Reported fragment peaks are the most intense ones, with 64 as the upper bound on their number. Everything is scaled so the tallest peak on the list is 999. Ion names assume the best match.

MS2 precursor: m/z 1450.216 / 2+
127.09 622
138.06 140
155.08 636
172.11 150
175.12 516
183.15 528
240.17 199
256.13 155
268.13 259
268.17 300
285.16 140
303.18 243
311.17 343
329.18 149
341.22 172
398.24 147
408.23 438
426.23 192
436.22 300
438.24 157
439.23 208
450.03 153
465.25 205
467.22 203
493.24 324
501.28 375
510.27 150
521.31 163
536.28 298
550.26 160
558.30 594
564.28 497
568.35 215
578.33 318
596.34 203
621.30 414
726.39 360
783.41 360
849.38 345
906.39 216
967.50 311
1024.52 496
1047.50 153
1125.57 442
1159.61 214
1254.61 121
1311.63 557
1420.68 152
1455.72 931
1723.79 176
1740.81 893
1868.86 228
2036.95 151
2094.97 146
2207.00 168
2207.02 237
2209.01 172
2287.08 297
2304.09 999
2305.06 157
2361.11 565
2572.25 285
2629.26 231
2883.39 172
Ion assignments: -
Assignment: unidentified
Neutral mass: 2898.417 Da

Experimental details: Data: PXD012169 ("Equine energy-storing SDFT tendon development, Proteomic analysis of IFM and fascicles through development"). Species sampled: Equus caballus. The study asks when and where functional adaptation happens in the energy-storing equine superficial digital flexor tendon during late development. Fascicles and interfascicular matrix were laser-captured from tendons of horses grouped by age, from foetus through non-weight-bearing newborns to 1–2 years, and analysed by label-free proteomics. Sample details: material: superficial digital flexor tendon fascicles; time: foetus (6-9 months gestation). The proteins underwent trypsin digestion. Mass spectrometer used: Q Exactive.